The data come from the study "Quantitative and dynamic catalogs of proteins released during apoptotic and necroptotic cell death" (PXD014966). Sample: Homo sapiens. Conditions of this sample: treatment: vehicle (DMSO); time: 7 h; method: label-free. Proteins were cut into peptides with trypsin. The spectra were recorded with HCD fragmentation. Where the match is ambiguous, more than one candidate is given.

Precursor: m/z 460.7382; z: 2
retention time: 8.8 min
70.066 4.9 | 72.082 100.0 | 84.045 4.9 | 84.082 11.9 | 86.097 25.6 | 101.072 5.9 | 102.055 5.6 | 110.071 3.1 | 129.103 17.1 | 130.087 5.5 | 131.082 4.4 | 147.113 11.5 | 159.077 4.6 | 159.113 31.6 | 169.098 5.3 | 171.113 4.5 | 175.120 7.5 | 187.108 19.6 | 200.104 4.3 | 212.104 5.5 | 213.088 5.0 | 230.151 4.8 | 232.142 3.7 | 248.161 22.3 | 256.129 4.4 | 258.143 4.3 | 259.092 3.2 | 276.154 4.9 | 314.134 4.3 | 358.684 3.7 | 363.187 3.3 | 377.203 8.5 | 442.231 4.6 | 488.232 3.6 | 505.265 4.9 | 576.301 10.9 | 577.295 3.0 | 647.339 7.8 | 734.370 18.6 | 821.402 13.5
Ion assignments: 72.08: immonium V, 84.05: immonium E-H2O, 84.08: immonium K-NH3, 101.07: immonium Q, 102.06: immonium E, 129.10: y1-H2O, 130.09: y1-NH3, 131.08: internal-SA-CO, 147.11: y1, 159.08: internal-SA, 159.11: a2, 169.10: b2-H2O, 187.11: b2, 200.10: internal-AQ, 256.13: b3-H2O, 258.14: y2-H2O, 276.15: y2, 358.68: y7-H2O²⁺, 377.20: y3, 488.23: y4-NH3, 505.27: y4, 576.30: y5, 647.34: y6, 734.37: y7, 821.40: y8
Putative IDs: {"VSSAAQTEK": 0.99}
Mods: none
Intensity explained: 75%
Cleavages seen: 8 of 8
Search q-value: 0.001
Source protein: Glutaryl-CoA dehydrogenase, mitochondrial (GCDH, Q92947)
Residues: 24-32
Termini: one end was not made by the enzyme
Order not fixed by the main ion series: none